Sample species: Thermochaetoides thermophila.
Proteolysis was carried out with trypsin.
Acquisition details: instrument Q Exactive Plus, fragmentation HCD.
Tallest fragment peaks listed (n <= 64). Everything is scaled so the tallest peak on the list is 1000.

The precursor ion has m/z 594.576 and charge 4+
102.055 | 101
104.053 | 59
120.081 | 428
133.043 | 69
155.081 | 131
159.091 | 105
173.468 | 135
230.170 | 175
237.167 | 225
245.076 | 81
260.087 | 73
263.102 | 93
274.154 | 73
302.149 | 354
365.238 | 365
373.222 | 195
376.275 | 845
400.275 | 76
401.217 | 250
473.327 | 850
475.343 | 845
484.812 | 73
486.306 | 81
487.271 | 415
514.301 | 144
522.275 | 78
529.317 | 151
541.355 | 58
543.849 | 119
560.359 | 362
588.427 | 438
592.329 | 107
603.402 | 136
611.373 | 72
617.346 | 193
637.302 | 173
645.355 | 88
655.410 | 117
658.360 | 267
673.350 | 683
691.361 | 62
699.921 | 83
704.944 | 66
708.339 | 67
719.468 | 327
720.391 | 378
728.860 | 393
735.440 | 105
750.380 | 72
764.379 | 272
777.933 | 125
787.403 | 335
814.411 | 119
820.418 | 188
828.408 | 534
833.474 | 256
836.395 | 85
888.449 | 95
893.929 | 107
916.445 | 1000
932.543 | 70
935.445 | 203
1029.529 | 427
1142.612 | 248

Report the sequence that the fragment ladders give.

Precursor m/z 594.576, charge 4+, neutral mass 2374.275 Da.

Reading the y ions from the C-terminus, with water plus a proton (19.018) as the start:
y1 376.275: +357.257 = K(+229.16)
y2 473.327: +97.052 = P
y3 560.359: +87.032 = S
y4 720.391: +160.032 = C(+57.02)
y5 833.474: +113.083 = L/I
y6 932.543: +99.069 = V
What is left from the last y ion to MH+: 1442.74 = a stretch of undetermined residues

The b series is read from the N-terminus and starts from a proton (1.007):
b2 400.275: +399.268 = possibly A + V, or G + L/I, after taking off the terminal +229.16 (order not shown)
b3 529.317: +129.042 = E
b4 658.360: +129.043 = E
b5 787.403: +129.043 = E
b6 916.445: +129.042 = E
b7 1029.529: +113.084 = L/I
b8 1142.612: +113.083 = L/I

Between the cleavages of b 1142.612 and y 932.543, by the precursor mass: 301.13 = a stretch of undetermined residues

These steps get as far as <gap 399.268>EEEELL<gap 301.13>VLC(cam)SPK(tmt), leaving the gaps open. L stands for leucine or isoleucine, which have the same mass.

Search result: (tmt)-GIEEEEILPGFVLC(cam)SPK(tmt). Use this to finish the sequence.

The gap of 399.268 is (tmt)-GI, calculated 399.268.
The gap of 301.13 is PGF, calculated 301.143.
Calculated mass 2374.286 Da; observed 2374.275 Da.

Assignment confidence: very high, 99%
Marked peaks:
916.445 b6
473.327 y2
376.275 y1
120.081 immonium F
1029.529 b7
720.391 y4
560.359 y3
302.149 internal-PGF
787.403 b5
658.360 b4
833.474 y5
401.217 internal-PGFV
1142.612 b8
237.167 y2^2+
617.346 y9^2+
230.170 cleaved tag
529.317 b3
514.301 internal-PGFVL
155.081 internal-PG
102.055 immonium E
888.449 a6
400.275 b2
932.543 y6
133.043 immonium C(cam)